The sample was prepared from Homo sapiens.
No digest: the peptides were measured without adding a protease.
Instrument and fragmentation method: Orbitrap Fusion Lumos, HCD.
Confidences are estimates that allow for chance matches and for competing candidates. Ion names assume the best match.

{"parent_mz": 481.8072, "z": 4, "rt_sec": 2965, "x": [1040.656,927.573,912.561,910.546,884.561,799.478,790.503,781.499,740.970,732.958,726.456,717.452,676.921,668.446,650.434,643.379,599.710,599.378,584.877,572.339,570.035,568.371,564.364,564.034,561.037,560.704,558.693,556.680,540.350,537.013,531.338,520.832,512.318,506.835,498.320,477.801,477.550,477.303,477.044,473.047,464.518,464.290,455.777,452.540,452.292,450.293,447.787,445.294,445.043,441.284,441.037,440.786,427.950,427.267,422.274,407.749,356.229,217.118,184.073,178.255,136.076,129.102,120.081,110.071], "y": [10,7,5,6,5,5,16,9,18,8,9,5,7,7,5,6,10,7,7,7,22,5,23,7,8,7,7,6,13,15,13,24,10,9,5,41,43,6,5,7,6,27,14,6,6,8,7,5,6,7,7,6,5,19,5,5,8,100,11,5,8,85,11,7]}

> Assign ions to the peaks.
y2: 217.12
b2++: 129.10
parent-NH3++++: 477.55
parent-NH3++++ iso1: 477.80
b8++: 464.29
b9++: 520.83
b15+++: 570.04
AQKV internal: 427.27
b13++: 740.97
b14+++: 537.01
b8-NH3++: 455.78
y16+++ iso1: 599.71
b9: 1040.66
b9-NH3++: 512.32
QKV internal: 356.23
y16+++: 599.38
b8: 927.57
KLAQ internal: 441.28
y5: 572.34
b10++: 584.88
y15+++: 556.68
parent-H2O++++: 477.30
y6: 643.38
b8-NH3: 910.55
y8: 884.56
b11+++: 427.95
b7++: 407.75

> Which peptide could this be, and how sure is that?
  KKSRLSNLIKLAQKVPT (near certain, 99%)

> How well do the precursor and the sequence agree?
The error is +0.2 ppm relative to the theoretical m/z of 481.8071.

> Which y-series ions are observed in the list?
y2, y5, y6, y8, y15 and y16.

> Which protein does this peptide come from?
Vitamin D-binding protein (GC, P02774), residues 229 to 245.

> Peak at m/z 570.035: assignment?
Ion b15+++ is the peak at m/z 570.035: the first 15 residues (KKSRLSNLIKLAQKV), charge 3+.